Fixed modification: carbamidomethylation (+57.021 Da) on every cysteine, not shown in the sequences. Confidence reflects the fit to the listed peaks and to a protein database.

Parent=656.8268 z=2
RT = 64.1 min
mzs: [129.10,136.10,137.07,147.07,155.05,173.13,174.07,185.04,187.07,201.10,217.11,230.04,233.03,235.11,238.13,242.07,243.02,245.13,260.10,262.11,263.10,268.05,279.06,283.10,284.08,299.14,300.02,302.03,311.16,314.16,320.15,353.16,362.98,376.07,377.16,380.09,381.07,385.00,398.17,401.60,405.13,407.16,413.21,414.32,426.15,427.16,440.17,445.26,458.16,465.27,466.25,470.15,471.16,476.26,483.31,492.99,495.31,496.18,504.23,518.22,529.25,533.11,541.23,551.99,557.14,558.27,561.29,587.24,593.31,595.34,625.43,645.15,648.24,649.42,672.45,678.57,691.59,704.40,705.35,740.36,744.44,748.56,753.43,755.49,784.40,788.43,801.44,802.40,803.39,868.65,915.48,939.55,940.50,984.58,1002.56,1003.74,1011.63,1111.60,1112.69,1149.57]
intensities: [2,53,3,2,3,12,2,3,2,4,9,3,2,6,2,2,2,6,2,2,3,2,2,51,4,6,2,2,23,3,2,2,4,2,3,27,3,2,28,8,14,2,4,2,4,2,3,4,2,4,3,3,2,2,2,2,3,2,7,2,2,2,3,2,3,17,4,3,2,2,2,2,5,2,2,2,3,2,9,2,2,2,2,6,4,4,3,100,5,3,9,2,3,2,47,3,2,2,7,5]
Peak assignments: 155.05 is y1, 242.07 is y2, 299.14 is y3, 558.27 is y5, 705.35 is y6, 802.40 is y7, 915.48 is y8, 1002.56 is y9, 1149.57 is y10, 311.16 is b2, 755.49 is b6, 541.23 is y5-17, 784.40 is y7-18, 380.09 is b3-18, 283.10 is a2, 483.31 is a4, 398.17 is b3 or y4, 381.07 is b3-18 13C, 803.39 is y7 13C, 1003.74 is y9 13C
Leading candidate: YFSLPFCVGSK[Label:13C(6)15N(2)]
Certainty: 98%
Chemical formula: C56[13C]6H89N11[15N]2O16S
Monoisotopic mass: 1311.6413 Da
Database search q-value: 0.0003
Taxon: Homo sapiens

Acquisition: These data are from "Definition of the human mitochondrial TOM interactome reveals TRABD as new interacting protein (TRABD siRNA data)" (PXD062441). The sample originates from Homo sapiens. Recorded for this sample: strain: HEK293 Flp-In T-REx; material: whole cell lysate; medium: SILAC DMEM high glucose with 10% dialyzed FBS; time: 72 h after siRNA transfection; silac mix: TRABD siRNA versus non-targeting siRNA. The sample was digested using trypsin. Fragmentation was carried out by HCD, with Orbitrap Ascend as the instrument. Fragment tolerance: 0.5 m/z.